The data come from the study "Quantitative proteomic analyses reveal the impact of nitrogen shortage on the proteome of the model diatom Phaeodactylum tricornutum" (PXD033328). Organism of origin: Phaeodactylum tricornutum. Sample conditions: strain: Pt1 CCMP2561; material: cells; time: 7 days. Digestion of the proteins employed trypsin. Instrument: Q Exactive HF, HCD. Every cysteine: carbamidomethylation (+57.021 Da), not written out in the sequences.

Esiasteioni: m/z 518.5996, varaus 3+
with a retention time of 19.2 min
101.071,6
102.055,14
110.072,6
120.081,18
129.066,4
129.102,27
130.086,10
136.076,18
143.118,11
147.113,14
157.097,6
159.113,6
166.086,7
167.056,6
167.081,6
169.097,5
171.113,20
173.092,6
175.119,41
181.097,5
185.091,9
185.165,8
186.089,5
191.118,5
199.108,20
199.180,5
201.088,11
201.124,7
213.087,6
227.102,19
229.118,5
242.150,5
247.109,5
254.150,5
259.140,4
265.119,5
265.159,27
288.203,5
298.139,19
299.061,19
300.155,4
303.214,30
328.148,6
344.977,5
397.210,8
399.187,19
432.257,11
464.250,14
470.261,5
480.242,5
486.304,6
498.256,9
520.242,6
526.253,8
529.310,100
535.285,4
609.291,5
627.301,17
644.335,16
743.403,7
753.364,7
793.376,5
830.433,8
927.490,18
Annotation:
- Imm-E, 102.06
- int. PS-CO, 157.10
- int. PS-H2O, 167.08
- a2, 171.11
- int. EA-CO, 173.09
- y1, 175.12
- b2-H2O, 181.10
- int. PS, 185.09
- b2, 199.11
- int. EA, 201.09
- int. VE-CO, 201.12
- int. DP, 213.09
- int. PE, 227.10
- int. VE, 229.12
- y4++, 265.16
- int. PEA, 298.14
- a3, 300.16
- y2, 303.21
- b3, 328.15
- int. PEAV, 397.21
- b4, 399.19
- y3, 432.26
- y8++, 464.25
- a5, 470.26
- b5-H2O, 480.24
- b5, 498.26
- int. PEAVE, 526.25
- y4, 529.31
- b6-H2O, 609.29
- b6, 627.30
- y5, 644.34
- y6, 743.40
- b8-H2O, 793.38
- y7, 830.43
- y8, 927.49
Proposed peptides:
- TPEAVEPSVDPEKR - near certain
Modifications: none; Precursor mass error: +2.4 ppm; Backbone bonds with an ion: 12 of 13; From protein: Translation initiation factor beta propellor-like domain-containing protein (PHATRDRAFT_48306, B7G6P3); Position in protein: 646-659; Protein's organism: Phaeodactylum tricornutum; Stretches of unproven order: T1-P2